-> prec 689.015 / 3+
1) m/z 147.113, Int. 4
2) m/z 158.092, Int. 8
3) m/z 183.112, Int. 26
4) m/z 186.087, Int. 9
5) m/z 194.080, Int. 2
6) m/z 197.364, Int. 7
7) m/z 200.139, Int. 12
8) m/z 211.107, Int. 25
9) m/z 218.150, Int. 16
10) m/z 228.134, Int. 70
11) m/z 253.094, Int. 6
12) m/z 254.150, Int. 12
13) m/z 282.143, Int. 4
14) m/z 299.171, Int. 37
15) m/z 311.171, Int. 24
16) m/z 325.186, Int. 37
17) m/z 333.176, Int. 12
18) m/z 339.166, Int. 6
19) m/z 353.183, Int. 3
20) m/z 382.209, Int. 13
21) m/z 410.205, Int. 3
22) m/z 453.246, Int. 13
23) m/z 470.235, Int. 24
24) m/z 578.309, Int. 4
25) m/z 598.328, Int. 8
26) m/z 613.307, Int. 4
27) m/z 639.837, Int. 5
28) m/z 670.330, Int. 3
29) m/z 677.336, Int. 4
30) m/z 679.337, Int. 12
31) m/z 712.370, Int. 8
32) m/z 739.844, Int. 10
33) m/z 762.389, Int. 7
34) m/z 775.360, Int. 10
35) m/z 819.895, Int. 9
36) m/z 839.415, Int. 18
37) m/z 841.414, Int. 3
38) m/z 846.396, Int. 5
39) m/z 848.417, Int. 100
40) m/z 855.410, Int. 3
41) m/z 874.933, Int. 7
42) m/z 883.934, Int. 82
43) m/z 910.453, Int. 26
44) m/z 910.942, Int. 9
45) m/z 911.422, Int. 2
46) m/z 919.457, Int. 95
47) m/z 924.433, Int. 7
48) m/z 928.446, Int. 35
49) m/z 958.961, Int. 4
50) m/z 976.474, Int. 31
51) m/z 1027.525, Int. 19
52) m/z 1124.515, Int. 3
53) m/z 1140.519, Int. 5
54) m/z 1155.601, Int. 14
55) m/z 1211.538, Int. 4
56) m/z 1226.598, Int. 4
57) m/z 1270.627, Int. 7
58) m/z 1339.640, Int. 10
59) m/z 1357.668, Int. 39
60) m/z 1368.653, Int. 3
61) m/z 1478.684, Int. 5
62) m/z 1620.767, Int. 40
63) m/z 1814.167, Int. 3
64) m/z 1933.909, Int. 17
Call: no reliable match
Precursor neutral mass: 2064.023 Da

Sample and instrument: Organism(s): Sordaria macrospora. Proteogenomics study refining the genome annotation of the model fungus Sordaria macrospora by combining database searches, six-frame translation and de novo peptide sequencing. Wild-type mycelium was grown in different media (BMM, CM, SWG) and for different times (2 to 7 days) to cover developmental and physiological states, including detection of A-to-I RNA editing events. The peptides come from proteins digested with trypsin.